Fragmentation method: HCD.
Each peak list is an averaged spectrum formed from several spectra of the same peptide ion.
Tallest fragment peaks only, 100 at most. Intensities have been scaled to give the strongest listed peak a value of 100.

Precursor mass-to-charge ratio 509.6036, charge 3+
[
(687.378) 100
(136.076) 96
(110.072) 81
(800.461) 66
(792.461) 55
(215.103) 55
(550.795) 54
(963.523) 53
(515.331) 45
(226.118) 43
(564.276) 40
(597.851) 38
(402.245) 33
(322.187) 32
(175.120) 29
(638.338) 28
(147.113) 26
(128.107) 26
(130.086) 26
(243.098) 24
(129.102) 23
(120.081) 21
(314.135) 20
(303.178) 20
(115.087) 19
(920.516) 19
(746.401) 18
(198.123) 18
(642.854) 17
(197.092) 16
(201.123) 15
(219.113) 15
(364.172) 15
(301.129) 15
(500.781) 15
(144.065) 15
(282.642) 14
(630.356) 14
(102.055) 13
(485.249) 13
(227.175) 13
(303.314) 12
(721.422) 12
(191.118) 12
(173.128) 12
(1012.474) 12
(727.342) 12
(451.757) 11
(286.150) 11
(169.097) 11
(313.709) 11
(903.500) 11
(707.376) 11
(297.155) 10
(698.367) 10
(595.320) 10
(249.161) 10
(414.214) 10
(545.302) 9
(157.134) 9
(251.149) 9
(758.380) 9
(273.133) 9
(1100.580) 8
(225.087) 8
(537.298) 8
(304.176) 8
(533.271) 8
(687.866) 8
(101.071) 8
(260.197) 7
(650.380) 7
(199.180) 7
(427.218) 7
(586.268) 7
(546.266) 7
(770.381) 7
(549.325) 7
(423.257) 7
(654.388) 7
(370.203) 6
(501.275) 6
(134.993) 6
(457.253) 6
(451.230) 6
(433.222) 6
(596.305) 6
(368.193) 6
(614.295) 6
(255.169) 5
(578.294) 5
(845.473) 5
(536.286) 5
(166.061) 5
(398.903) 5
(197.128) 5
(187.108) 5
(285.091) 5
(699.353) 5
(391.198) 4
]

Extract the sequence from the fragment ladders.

Given a precursor m/z of 509.6036 and a charge of 3+, the neutral mass equals 1525.789 Da.

The y series goes from the C-terminus, and its starting value is water plus a proton (19.018):
y1 175.120: +156.102 = R
y2 303.178: +128.058 = Q
y3 402.245: +99.067 = V
y4 515.331: +113.086 = L/I
y5 630.356: +115.025 = D
y6 687.378: +57.022 = G
y7 800.461: +113.083 = L/I
y8 963.523: +163.062 = Y
y9 1100.580: +137.057 = H
MH+ minus the last y ion: 426.22 = a gap, left open

b ladder, starting at 1.007 for a proton, read from the N-terminus:
b2 243.098: +242.091 = a gap that could be N + Q
b3 314.135: +71.037 = A
b4 427.218: +113.083 = L/I
b5 564.276: +137.058 = H
b6 727.342: +163.066 = Y
b? 1012.474: +285.132 = a gap that could be E + R, or V + W

Together the steps give (242.091 Da)ALHYLGDLVQR, with each open stretch written as its mass. L is written for L/I.

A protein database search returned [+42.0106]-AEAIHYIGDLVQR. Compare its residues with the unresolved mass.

Gap 242.091 -> [+42.0106]-AE (242.090)
The whole peptide comes to 1525.789 Da, against 1525.789 measured.

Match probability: 0.99
Assigned peaks: 101.071 is immonium Q, 102.055 is immonium E, 110.072 is immonium H, 136.076 is immonium Y, 175.120 is y(1), 215.103 is a(2), 225.087 is b(2)-H2O, 243.098 is b(2), 251.149 is int IH, 273.133 is int HY-CO, 282.642 is b(5)(2+), 301.129 is int HY, 303.178 is y(2), 304.176 is y(2) M+1, 314.135 is b(3), 322.187 is int AIH, 364.172 is b(6)(2+), 402.245 is y(3), 414.214 is int IHY, 427.218 is b(4), 451.230 is int EAIH, 485.249 is int AIHY, 515.331 is y(4), 536.286 is a(5), 546.266 is b(5)-H2O, 550.795 is y(9)(2+), 564.276 is b(5), 630.356 is y(5), 642.854 is y(11)(2+), 687.378 is y(6), 698.367 is y(12)-H2O(2+), 699.353 is a(6), 707.376 is y(12)(2+), 727.342 is b(6), 800.461 is y(7), 963.523 is y(8), 1012.474 is b(9), 1100.580 is y(9)